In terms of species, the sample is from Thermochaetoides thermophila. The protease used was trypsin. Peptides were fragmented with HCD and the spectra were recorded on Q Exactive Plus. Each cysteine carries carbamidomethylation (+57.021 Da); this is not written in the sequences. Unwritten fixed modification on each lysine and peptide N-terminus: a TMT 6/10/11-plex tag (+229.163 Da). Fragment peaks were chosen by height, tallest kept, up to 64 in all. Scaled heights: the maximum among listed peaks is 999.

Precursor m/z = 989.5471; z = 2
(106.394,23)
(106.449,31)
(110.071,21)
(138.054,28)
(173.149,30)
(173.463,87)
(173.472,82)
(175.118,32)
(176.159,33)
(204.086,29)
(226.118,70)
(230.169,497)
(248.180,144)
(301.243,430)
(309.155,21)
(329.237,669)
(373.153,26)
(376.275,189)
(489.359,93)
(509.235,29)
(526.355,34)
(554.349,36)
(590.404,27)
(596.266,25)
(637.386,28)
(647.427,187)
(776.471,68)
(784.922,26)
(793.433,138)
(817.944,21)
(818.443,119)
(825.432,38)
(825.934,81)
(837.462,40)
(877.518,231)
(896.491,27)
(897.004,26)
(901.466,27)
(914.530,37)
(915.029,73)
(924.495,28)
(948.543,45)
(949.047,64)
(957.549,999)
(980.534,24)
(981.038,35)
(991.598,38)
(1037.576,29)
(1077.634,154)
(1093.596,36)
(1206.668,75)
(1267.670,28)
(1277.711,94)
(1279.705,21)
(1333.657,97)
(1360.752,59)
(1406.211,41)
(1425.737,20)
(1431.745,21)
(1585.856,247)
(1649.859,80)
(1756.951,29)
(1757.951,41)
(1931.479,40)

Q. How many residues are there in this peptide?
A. 14 residues in total.

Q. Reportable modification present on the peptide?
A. Yes, it bears oxidation on M4.

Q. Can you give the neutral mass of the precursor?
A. 1977.080 Da, from (m/z − 1.00728) × 2.

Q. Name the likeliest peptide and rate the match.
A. VPQM[Oxidation]AESITEGTLK [secure, 99%]

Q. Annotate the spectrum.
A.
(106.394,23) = ?
(106.449,31) = ?
(110.071,21) = ?
(138.054,28) = ?
(173.149,30) = ?
(173.463,87) = ?
(173.472,82) = ?
(175.118,32) = ?
(176.159,33) = ?
(204.086,29) = ?
(226.118,70) = int(PQ)
(230.169,497) = intact tag
(248.180,144) = ?
(301.243,430) = a1
(309.155,21) = ?
(329.237,669) = b1
(373.153,26) = int(PQM[Oxidation])
(376.275,189) = y1
(489.359,93) = y2
(509.235,29) = ?
(526.355,34) = a3
(554.349,36) = b3
(590.404,27) = y3
(596.266,25) = ?
(637.386,28) = b4-64
(647.427,187) = y4
(776.471,68) = y5
(784.922,26) = ?
(793.433,138) = y13-64^2+
(817.944,21) = ?
(818.443,119) = ?
(825.432,38) = y13^2+
(825.934,81) = ?
(837.462,40) = b6-64
(877.518,231) = y6
(896.491,27) = ?
(897.004,26) = ?
(901.466,27) = b6
(914.530,37) = ?
(915.029,73) = ?
(924.495,28) = b7-64
(948.543,45) = ?
(949.047,64) = ?
(957.549,999) = precursor-64^2+
(980.534,24) = precursor-18^2+
(981.038,35) = precursor-17^2+
(991.598,38) = ?
(1037.576,29) = b8-64
(1077.634,154) = y8
(1093.596,36) = ?
(1206.668,75) = y9
(1267.670,28) = b10-64
(1277.711,94) = y10
(1279.705,21) = ?
(1333.657,97) = ?
(1360.752,59) = y11-64
(1406.211,41) = ?
(1425.737,20) = b12-64
(1431.745,21) = ?
(1585.856,247) = y13-64
(1649.859,80) = y13
(1756.951,29) = ?
(1757.951,41) = ?
(1931.479,40) = ?